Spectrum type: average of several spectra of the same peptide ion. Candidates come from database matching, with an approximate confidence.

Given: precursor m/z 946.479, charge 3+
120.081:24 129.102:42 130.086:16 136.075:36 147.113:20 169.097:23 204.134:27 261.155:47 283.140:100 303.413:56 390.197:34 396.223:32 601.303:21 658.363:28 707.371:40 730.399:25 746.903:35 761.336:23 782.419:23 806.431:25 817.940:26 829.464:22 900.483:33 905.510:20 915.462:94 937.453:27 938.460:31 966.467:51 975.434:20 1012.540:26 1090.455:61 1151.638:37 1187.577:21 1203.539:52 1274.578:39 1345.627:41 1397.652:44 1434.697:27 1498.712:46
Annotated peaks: 601.303 y6 | 746.903 b14^2+ | 761.336 y7 | 782.419 b15^2+ | 817.940 b16^2+ | 975.434 y9 | 1012.540 b9 | 1090.455 y10 | 1203.539 y11 | 1274.578 y12 | 1345.627 y13
Peptide call: DVGVRKEDIPALAQAALDDVC[Carbamidomethyl]TGGNPR (probable, 90%)
Molecular formula: C118H197N37O42S
Theoretical neutral mass: 2836.4138 Da
Explained intensity: 26%
Cleavages seen: 8 of 26
From protein: Lactaldehyde reductase (fucO, P0A9S1)
Protein's organism: Escherichia coli
Residues the ladder does not order: D1-I9, P10-Q14, D19-V20, T22-R27

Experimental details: Source species: Escherichia coli. The peptide ions were fragmented by HCD.